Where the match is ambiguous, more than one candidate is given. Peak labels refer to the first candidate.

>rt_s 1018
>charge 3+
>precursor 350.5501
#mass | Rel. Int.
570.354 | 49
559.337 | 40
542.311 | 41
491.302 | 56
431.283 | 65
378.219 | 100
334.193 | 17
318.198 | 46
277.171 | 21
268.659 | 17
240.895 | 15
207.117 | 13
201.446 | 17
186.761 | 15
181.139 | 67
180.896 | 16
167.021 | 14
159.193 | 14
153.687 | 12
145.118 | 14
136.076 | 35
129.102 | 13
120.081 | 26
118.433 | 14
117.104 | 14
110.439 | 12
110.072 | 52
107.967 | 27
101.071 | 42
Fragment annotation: 181.139 [y1+]; 318.198 [y2+]; 431.283 [y3+]; 559.337 [y4+]; 277.171 [b2+]; 378.219 [b3+]; 491.302 [b4+]; 542.311 [y4-NH3+]; 101.071 [imm. Q]; 110.072 [imm. H]
Top candidate: R(+6)NTLQLHR(+6) 0.99
PTMs: a heavy SILAC label on R1 and a heavy SILAC label on R8
Elemental formula: C31[13C]12H76N18O12
Calculated mass: 1048.6293 Da
Matched intensity: 60%
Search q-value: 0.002
Organism: Homo sapiens
Precursor neutral mass: 1048.628 Da
Order not fixed by the main ion series: R1-N2

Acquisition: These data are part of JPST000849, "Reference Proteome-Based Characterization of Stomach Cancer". The sample was prepared from Homo sapiens. Sample details: strain: SNU-1; material: cells; health: stomach cancer; fraction: fraction 7. The digestion used trypsin. Spectra were recorded on Q Exactive using HCD fragmentation.